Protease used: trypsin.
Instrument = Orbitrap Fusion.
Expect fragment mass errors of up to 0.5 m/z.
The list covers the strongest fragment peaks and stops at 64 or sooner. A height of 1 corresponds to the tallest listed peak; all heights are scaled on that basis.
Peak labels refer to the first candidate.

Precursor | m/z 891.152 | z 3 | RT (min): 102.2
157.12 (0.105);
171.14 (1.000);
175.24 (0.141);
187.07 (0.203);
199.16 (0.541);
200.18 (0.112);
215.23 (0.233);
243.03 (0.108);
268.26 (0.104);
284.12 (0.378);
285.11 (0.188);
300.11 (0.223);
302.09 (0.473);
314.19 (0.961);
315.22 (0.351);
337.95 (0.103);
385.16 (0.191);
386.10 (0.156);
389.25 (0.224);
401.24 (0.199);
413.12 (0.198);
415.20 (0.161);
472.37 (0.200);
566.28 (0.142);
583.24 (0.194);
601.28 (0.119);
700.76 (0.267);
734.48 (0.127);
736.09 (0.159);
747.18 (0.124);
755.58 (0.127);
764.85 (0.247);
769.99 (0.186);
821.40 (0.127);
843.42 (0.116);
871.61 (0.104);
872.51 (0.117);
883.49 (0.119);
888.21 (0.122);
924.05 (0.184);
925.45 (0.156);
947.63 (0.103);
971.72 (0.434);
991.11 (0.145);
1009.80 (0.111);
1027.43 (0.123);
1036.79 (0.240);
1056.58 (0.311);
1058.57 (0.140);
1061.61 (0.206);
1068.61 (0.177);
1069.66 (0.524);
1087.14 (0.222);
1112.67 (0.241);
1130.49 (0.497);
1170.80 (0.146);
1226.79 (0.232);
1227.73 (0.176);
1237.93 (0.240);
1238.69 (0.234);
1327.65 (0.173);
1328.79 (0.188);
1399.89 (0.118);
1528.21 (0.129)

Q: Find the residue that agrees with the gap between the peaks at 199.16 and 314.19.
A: The gap is 115.03, which matches aspartate (D), residue mass 115.03.

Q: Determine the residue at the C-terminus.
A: It is arginine (R).

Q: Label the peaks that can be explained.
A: y1-H2O (157.12), a2 (171.14), y1 (175.24), b2 (199.16), b3 (314.19), y3 (401.24), y4 (472.37), b6 or y5 (601.28), y14-H2O++ (755.58), y14++ (764.85), y15++ (821.40), y16++ (871.61), y18++ or y8 (971.72), y9 (1068.61), y21++ (1130.49), y22-H2O++ (1170.80), y11 (1226.79), y11 iso1 (1227.73), y12 (1327.65)

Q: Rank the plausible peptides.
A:
  VVDVSTESLTIEATGTPEKLEALLR (0.98)

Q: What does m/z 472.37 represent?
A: You are looking at y4 at m/z 472.37, which corresponds to the last 4 residues (ALLR), charge 1+.

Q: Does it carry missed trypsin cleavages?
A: 1 left uncut: after K19.